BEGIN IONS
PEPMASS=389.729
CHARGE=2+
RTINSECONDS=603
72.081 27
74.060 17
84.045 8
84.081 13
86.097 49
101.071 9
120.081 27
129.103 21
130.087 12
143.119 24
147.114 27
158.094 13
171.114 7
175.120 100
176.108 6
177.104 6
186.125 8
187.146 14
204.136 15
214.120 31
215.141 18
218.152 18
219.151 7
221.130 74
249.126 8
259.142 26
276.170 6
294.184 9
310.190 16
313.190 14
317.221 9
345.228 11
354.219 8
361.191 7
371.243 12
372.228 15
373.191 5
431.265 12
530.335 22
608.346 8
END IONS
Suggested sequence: TFVNVAK
Match confidence: 85%
Alternatives: anything else (15%)
Mods: none
Chemical formula: C36H59N9O10
Cleavages seen: 5 of 6
Measured neutral mass: 777.443 Da
Assignments: 221.13 (a2), 72.08 (imm(V)), 120.08 (imm(F)), 147.11 (y1), 530.34 (y5), 129.10 (y1-H2O), 218.15 (y2), 74.06 (a1), 313.19 (int. VNV), 84.08 (imm(K-NH3)), 431.27 (y4), 130.09 (y1-NH3), 317.22 (y3), 249.13 (b2), 361.19 (int. FVN)

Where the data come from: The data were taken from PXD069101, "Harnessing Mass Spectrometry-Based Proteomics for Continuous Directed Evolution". The analysed material came from Saccharomyces cerevisiae. Recorded for this sample: method: nano C18 LC, Orbitrap Fusion DDA, label-free. Digest: trypsin. Acquired with HCD fragmentation.